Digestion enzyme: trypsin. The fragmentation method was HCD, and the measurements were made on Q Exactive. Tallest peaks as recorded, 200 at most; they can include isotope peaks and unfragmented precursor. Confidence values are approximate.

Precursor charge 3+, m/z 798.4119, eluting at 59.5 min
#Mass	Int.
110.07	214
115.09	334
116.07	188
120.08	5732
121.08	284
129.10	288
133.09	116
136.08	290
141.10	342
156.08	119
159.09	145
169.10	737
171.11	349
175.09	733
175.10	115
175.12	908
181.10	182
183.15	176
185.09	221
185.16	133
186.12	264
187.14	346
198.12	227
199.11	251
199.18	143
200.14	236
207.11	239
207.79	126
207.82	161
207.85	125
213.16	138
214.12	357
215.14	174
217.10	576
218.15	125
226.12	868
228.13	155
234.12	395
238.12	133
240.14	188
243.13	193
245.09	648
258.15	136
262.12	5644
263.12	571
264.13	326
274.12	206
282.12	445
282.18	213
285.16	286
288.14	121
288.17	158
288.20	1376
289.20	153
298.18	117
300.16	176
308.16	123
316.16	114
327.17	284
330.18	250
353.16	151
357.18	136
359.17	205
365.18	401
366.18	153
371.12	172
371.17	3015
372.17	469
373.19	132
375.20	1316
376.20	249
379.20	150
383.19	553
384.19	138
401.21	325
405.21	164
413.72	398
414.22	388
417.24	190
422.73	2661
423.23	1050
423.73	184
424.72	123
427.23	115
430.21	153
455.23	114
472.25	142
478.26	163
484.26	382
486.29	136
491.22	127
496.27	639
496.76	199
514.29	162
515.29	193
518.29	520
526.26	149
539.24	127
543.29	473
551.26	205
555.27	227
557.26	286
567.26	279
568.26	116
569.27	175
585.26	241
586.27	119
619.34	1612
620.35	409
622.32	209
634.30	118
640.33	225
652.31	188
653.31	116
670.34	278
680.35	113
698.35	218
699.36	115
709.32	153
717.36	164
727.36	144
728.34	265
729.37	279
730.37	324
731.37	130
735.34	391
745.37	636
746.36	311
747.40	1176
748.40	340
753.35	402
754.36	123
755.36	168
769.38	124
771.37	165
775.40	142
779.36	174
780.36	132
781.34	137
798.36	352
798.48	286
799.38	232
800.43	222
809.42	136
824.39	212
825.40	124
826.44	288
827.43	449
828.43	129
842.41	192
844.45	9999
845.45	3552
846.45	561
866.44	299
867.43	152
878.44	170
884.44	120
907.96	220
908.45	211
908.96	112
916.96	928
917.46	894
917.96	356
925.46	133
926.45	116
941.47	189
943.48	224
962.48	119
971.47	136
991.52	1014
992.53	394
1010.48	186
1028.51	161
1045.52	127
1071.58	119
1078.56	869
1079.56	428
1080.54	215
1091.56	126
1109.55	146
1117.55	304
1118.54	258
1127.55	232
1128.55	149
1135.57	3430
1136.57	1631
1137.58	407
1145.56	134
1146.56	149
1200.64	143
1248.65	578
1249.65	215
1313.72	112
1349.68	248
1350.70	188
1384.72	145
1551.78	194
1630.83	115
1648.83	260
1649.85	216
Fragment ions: 175.12 = y1, 288.20 = y2, 417.24 = y3, 518.29 = y4, 619.34 = y5, 747.40 = y6, 844.45 = y7, 422.73 = y7^2, 991.52 = y8, 496.27 = y8^2, 1078.56 = y9, 1135.57 = y10, 1248.65 = y11, 1349.68 = y12, 1551.78 = y14, 1648.83 = y15, 262.12 = b2, 375.20 = b3, 472.25 = b4, 543.29 = b5, 745.37 = b6, 842.41 = b7, 1145.56 = b10, 730.37 = y6-NH3, 826.44 = y7-H2O, 827.43 = y7-NH3, 413.72 = y7-H2O^2, 414.22 = y7-NH3^2, 1117.55 = y10-H2O, 1118.54 = y10-NH3, 717.36 = y13-NH3^2, 1630.83 = y15-H2O, 916.96 = y16-H2O^2, 245.09 = b2-NH3, 455.23 = b4-NH3, 526.26 = b5-NH3, 727.36 = b6-H2O, 728.34 = b6-NH3, 925.46 = b8-H2O, 1127.55 = b10-H2O, 234.12 = a2, 141.10 = internal PA-CO, 169.10 = internal PA, 171.11 = internal IG, 181.10 = internal PT-H2O, 187.14 = internal TI-CO, 198.12 = internal PQ-CO, 199.11 = internal PT, 200.14 = internal NL-CO, 215.14 = internal TI, 226.12 = internal PQ, 228.13 = internal NL, 240.14 = internal IGS-H2O, 243.13 = internal EI, 258.15 = internal IGS, 274.12 = internal AW[+15.9949], 282.18 = internal LPA, 300.16 = internal PTT, 327.17 = internal PQT, 371.17 = internal PAW[+15.9949], 373.19 = internal FPQ, 405.21 = internal IGSF, 514.29 = internal PTTTI, 557.26 = internal PQTTE, 569.27 = internal PAW[+15.9949]PT, 670.34 = internal PQTTEI, 120.08 = immonium F, 159.09 = immonium W, 121.08 = immonium F iso1, 263.12 = b2 iso1, 289.20 = y2 iso1, 372.17 = internal PAW[+15.9949] iso1, 376.20 = b3 iso1, 423.23 = y7^2 iso1, 423.73 = y7^2 iso2, 620.35 = y5 iso1, 748.40 = y6 iso1, 845.45 = y7 iso1, 846.45 = y7 iso2, 917.46 = y16-H2O^2 iso1, 917.96 = y16-H2O^2 iso2, 992.53 = y8 iso1, 1079.56 = y9 iso1, 1128.55 = b10-H2O iso1, 1136.57 = y10 iso1, 1137.58 = y10 iso2, 1146.56 = b10 iso1, 1249.65 = y11 iso1, 1649.85 = y15 iso1
ID: FNLPAW[+15.9949]PTTTIGSFPQTTEIR [strong, 90%]
Molecular formula: C110H165N27O33 | Theoretical neutral mass: 2392.2063 Da | Explained intensity: 75% | Cleavages seen: 18 of 20 | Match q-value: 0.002 | Order taken from the database: F1-N2